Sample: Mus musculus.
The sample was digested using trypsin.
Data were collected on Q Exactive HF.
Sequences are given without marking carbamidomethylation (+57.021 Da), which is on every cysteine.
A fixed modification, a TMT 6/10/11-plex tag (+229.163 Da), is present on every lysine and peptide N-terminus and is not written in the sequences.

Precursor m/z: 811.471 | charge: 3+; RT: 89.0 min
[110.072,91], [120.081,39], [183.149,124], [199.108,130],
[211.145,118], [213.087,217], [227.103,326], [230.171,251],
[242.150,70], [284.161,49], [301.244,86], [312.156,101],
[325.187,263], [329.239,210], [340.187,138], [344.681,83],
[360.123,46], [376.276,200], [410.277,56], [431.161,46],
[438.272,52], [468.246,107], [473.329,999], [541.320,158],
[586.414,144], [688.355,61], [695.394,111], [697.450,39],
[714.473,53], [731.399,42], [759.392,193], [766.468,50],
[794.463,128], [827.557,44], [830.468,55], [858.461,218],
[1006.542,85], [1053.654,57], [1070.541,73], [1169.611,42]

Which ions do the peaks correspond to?
376.276: y1 | 473.329: y2 | 586.414: y3 | 714.473: y4 | 827.557: y5 | 1053.654: y7 | 329.239: b1 | 541.320: b3 | 688.355: b4 | 759.392: b5 | 858.461: b6 | 1070.541: b8 | 1169.611: b9 | 697.450: y4-NH3 | 695.394: b5-CH4SO | 794.463: b6-CH4SO | 1006.542: b8-CH4SO | 301.244: a1 | 731.399: a5 | 830.468: a6 | 183.149: int PL-CO | 199.108: int PE-CO | 211.145: int PL | 213.087: int PD | 227.103: int PE | 242.150: int LQ | 312.156: int VPD | 340.187: int LPE | 360.123: int PDM[+15.9949] | 431.161: int PDM[+15.9949]A | 468.246: int PELQ | 230.171: tag ion

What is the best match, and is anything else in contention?
VPDM[+15.9949]AVPDVPLPELQLPK
Match probability: 0.99
Close rivals: none

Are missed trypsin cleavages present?
None.